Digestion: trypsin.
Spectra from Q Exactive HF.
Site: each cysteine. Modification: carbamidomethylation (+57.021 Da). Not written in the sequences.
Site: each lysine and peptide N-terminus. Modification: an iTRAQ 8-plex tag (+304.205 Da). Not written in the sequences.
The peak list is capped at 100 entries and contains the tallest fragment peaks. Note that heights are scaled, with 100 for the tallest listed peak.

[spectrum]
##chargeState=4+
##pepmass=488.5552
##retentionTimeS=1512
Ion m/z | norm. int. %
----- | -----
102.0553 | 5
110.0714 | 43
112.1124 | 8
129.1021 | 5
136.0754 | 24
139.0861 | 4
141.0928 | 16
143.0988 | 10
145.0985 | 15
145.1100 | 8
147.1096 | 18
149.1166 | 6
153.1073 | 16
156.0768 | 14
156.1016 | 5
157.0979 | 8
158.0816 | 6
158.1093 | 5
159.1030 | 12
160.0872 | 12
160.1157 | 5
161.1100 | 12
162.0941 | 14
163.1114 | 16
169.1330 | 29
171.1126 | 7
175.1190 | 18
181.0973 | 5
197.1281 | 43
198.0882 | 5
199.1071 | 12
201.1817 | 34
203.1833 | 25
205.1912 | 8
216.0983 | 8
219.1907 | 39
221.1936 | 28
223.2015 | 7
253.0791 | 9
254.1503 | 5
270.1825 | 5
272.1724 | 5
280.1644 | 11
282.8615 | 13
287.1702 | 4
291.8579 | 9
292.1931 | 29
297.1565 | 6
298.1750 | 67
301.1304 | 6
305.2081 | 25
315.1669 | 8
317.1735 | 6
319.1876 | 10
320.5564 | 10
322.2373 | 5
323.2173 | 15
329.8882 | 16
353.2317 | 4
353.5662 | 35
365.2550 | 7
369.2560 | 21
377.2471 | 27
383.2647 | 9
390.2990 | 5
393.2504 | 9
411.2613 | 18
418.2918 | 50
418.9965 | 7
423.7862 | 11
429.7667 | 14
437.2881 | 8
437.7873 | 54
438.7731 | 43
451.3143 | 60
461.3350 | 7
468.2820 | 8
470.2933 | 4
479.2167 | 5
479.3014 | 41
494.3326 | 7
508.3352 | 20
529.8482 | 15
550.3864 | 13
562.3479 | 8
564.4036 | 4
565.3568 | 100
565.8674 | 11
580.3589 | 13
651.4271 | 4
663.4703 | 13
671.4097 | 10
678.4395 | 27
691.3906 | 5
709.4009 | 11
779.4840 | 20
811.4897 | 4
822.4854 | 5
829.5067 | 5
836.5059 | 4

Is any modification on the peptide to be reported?
None.

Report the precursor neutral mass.
Neutral mass = 4 × (m/z − 1.00728) = 1950.192 Da.

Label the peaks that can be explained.
451.31 -> y1; 580.36 -> y2; 709.40 -> y3; 822.49 -> y4; 369.26 -> b1²⁺; 437.79 -> b2²⁺; 292.19 -> b2³⁺; 494.33 -> b3²⁺; 329.89 -> b3³⁺; 529.85 -> b4²⁺; 353.57 -> b4³⁺; 377.25 -> b5³⁺; 562.35 -> y2-H2O; 691.39 -> y3-H2O; 102.06 -> immonium E; 110.07 -> immonium H

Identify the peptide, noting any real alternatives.
  KHIAAIEEK (confidence 0.99)

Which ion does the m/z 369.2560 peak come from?
mz=369.2560; ion=b1²⁺; description=the first residue (K), charge 2+

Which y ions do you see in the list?
y1, y2, y3 and y4.

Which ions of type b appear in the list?
b1, b2, b3, b4 and b5.